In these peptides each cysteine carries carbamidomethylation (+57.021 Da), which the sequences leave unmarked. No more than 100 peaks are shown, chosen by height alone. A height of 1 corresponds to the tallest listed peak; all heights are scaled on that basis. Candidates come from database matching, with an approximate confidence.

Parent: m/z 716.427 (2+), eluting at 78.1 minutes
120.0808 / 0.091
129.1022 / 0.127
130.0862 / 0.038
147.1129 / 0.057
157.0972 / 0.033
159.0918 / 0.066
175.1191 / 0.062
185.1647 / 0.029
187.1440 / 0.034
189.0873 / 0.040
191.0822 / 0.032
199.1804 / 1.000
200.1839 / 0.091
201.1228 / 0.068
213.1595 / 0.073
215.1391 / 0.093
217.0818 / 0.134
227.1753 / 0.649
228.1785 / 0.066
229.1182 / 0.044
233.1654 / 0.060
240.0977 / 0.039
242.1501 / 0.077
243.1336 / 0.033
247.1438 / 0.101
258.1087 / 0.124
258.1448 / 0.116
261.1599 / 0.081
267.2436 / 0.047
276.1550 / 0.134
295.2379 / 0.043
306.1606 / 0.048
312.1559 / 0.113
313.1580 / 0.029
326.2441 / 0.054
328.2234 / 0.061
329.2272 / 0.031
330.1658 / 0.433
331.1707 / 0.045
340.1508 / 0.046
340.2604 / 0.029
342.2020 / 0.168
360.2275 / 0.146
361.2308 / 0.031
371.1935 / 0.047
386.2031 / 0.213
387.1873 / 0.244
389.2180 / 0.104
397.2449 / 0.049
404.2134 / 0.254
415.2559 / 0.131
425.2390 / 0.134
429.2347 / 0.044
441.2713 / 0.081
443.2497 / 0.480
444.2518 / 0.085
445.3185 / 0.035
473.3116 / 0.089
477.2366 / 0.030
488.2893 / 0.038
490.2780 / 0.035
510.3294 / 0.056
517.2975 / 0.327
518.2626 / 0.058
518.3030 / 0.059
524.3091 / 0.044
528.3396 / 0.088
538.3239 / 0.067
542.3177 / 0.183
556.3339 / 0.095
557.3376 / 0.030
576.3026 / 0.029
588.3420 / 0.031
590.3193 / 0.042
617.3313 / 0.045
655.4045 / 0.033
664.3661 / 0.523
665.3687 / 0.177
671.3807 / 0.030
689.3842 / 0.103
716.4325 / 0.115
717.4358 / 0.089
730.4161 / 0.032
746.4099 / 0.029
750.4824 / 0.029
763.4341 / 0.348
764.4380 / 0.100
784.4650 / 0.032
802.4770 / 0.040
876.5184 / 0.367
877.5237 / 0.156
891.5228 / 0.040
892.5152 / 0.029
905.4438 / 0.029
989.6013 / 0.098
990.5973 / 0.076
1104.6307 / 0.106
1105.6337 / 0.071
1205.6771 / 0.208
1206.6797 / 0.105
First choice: LLTDILVFLQEK, near certain
Modifications: none
Elemental formula: C68H114N14O19
Intensity explained: 85%
Measured neutral mass: 1430.839 Da
Peak annotations:
120.0808	imm F
129.1022	y_1-18
130.0862	y_1-17
147.1129	y_1
185.1647	internal LV-28
187.1440	internal LT-28
189.0873	internal TD-28
199.1804	a_2
200.1839	a_2 M+1
201.1228	internal DI-28
213.1595	internal LV
215.1391	internal LT
217.0818	internal TD
227.1753	b_2
228.1785	b_2 M+1
229.1182	internal DI
233.1654	internal FL-28
240.0977	internal QE-18
242.1501	internal LQ
247.1438	internal VF
258.1087	internal QE
258.1448	y_2-18
261.1599	internal FL
276.1550	y_2
312.1559	internal LTD-18
313.1580	internal LTD-18 M+1
326.2441	internal ILV
328.2234	b_3
329.2272	b_3 M+1
330.1658	internal LTD
331.1707	internal LTD M+1
342.2020	internal DIL
360.2275	internal LVF
361.2308	internal LVF M+1
371.1935	internal LQE
386.2031	y_3-18
387.1873	y_3-17
389.2180	internal FLQ
404.2134	y_3
415.2559	a_4
425.2390	b_4-18
441.2713	internal DILV
443.2497	b_4
444.2518	b_4 M+1
473.3116	internal ILVF
488.2893	internal VFLQ
517.2975	y_4
518.2626	internal FLQE
518.3030	y_4 M+1
528.3396	a_5
538.3239	b_5-18
556.3339	b_5
557.3376	b_5 M+1
664.3661	y_5
665.3687	y_5 M+1
746.4099	y_6-17
750.4824	b_7-18
763.4341	y_6
764.4380	y_6 M+1
876.5184	y_7
877.5237	y_7 M+1
989.6013	y_8
990.5973	y_8 M+1
1104.6307	y_9
1105.6337	y_9 M+1
1205.6771	y_10
1206.6797	y_10 M+1

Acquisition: The sample comes from Homo sapiens. Recorded for this sample: clinical group: histologically normal; time: adult; material: monocytes; extract: basic reversed-phase peptide fractionation; method: basic reversed-phase fractionation, LTQ Orbitrap Elite; fraction: 06. Fragmentation mode: HCD.